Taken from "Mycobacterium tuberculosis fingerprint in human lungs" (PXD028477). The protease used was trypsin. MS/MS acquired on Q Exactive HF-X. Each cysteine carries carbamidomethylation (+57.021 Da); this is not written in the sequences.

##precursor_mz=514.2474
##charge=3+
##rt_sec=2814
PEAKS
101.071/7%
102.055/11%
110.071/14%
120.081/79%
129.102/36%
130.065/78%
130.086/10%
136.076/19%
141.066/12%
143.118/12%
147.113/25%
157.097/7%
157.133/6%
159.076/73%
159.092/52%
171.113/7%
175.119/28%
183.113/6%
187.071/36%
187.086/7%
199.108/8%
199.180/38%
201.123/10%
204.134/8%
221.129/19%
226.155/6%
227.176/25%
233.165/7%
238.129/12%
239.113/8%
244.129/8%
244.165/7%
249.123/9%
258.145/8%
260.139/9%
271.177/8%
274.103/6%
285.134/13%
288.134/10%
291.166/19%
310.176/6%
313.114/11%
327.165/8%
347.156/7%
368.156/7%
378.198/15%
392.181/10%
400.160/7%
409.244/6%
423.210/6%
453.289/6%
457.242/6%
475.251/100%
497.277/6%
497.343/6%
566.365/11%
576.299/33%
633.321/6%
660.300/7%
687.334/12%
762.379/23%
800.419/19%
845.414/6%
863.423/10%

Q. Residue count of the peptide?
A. A total of 15 residues.

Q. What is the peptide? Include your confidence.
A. DASGVTFTWTPSSGK - 99%

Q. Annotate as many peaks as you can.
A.
- y1 +K, 147.113
- y2 +G, 204.134
- y3 +S, 291.166
- y4 +S, 378.198
- y5 +P, 475.251
- y5^2+, 238.129
- y6 +T, 576.299
- y7 +W, 762.379
- y8 +T, 863.423
- b2 +DA, 187.071
- b3 +S, 274.103
- y1-H2O, 129.102
- y1-NH3, 130.086
- y5-H2O, 457.242
- y8-H2O, 845.414
- y8-H2O^2+, 423.210
- b4-H2O, 313.114
- b7-H2O, 660.300
- a2, 159.076
- int. GV, 157.097
- int. TP-CO, 171.113
- int. VT-H2O, 183.113
- int. TP, 199.108
- int. VT, 201.123
- int. TF-CO, 221.129
- int. SGV, 244.129
- int. TF, 249.123
- int. GVT, 258.145
- int. TW-CO, 260.139
- int. TW, 288.134
- imm(F), 120.081
- imm(W), 159.092